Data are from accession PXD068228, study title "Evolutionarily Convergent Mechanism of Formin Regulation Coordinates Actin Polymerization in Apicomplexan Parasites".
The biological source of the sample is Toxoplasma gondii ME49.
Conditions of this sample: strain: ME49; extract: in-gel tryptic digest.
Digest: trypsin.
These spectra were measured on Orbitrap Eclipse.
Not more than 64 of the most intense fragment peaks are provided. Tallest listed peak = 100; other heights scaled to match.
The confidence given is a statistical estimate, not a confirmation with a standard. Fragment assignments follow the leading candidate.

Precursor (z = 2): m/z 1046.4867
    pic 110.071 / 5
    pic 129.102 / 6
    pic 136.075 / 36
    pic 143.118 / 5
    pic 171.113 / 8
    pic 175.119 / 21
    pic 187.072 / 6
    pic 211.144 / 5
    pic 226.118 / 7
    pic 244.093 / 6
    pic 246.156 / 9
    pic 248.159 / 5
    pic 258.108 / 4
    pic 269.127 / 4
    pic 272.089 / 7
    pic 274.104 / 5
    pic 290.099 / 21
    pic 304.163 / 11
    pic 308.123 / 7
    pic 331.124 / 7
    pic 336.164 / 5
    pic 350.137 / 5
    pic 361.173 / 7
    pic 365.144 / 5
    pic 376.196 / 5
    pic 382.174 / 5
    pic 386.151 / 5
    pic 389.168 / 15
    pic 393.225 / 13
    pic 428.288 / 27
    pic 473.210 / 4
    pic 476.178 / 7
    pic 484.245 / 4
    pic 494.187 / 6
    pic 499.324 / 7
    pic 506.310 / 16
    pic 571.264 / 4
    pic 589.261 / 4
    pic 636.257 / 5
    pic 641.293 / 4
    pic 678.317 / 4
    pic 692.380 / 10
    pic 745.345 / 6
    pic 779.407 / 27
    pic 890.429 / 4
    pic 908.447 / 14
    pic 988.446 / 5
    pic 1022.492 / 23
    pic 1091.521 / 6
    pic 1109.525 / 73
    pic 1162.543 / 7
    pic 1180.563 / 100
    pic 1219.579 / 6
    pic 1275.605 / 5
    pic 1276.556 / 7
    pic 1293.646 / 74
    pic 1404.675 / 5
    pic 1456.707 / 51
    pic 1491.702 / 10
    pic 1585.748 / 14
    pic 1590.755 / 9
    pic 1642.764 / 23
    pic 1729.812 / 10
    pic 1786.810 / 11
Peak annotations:
- y1, 175.12
- y2, 246.16
- y3, 393.23
- y4, 506.31
- y6, 692.38
- y7, 779.41
- y8, 908.45
- y9, 1022.49
- y10, 1109.53
- y11, 1180.56
- y12, 1293.65
- y13, 1456.71
- y14, 1585.75
- y15, 1642.76
- y16, 1729.81
- y17, 1786.81
- b7, 636.26
- y3-NH3, 376.20
- y8-H2O, 890.43
- y10-H2O, 1091.52
- y11-H2O, 1162.54
- int(GE), 187.07
- int(NE), 244.09
- int(SGE), 274.10
- int(YGS), 308.12
- int(SNE), 331.12
- int(GEY), 350.14
- int(YGSG), 365.14
- Imm-Y, 136.08
Interpretation: AAYGSGEYLASNESGEIFAR, firm
Modified residues: none | Protein: Dynein heavy chain, cytoplasmic (TGME49_294550, S8FCG7) | Location: 3202-3221 | Observed mass: 2090.959 Da